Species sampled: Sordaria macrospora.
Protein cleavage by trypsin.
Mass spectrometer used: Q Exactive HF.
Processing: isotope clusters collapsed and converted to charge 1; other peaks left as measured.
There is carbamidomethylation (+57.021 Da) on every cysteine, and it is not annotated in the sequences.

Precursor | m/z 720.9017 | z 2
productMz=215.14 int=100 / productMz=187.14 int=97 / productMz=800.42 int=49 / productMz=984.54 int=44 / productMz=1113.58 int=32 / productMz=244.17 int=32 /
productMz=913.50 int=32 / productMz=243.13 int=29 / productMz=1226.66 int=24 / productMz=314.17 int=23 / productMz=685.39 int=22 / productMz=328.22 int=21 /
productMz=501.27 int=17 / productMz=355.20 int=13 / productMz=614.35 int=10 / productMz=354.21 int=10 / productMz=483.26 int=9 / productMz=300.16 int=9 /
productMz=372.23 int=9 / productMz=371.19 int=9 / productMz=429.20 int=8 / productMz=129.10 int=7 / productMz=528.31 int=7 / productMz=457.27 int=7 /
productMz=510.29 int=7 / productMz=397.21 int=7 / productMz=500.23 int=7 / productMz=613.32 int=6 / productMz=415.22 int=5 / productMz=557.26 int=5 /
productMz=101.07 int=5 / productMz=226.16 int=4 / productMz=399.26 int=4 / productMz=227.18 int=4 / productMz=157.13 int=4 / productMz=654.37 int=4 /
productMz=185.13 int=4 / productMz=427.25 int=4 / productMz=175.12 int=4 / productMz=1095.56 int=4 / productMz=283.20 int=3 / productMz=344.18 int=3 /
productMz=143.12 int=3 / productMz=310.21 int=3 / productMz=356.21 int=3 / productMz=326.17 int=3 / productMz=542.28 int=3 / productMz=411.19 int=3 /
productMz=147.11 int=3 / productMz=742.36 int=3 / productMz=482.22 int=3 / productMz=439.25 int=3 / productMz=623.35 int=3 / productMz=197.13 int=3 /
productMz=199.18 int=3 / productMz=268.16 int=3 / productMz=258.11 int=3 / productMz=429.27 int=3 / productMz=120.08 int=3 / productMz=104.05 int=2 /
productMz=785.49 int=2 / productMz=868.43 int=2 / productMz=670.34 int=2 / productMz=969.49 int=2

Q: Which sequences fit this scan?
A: TLLEAIDAIEQPK (0.99)

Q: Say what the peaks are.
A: 101.07 -> imm Q, 129.10 -> y1-H2O+, 147.11 -> y1+, 157.13 -> int(AI-CO), 185.13 -> int(AI), 187.14 -> a2+, 197.13 -> b2-H2O+, 199.18 -> int(LL-CO), 215.14 -> b2+, 226.16 -> y2-H2O+, 227.18 -> int(LL), 243.13 -> int(LE), 244.17 -> y2+, 258.11 -> int(EQ), 300.16 -> int(AID), 310.21 -> b3-H2O+, 314.17 -> int(LEA), 328.22 -> b3+, 354.21 -> y3-H2O+, 355.20 -> y3-NH3+, 371.19 -> int(IEQ), 372.23 -> y3+, 427.25 -> int(LLEA), 429.20 -> int(EAID), 429.27 -> a4+, 439.25 -> b4-H2O+, 457.27 -> b4+, 483.26 -> y4-H2O+, 501.27 -> y4+, 510.29 -> b5-H2O+, 528.31 -> b5+, 614.35 -> y5+, 685.39 -> y6+, 800.42 -> y7+, 913.50 -> y8+, 984.54 -> y9+, 1095.56 -> y10-H2O+, 1113.58 -> y10+, 1226.66 -> y11+

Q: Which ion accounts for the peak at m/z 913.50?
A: Peak at m/z 913.50, assigned y8+: the last 8 residues (IDAIEQPK), charge 1+.

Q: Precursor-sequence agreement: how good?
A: The m/z calculates to 720.9009, so the error is +1.2 ppm.

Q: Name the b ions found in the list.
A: b2, b3, b4 and b5.

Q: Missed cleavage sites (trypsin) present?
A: Missed sites: 0.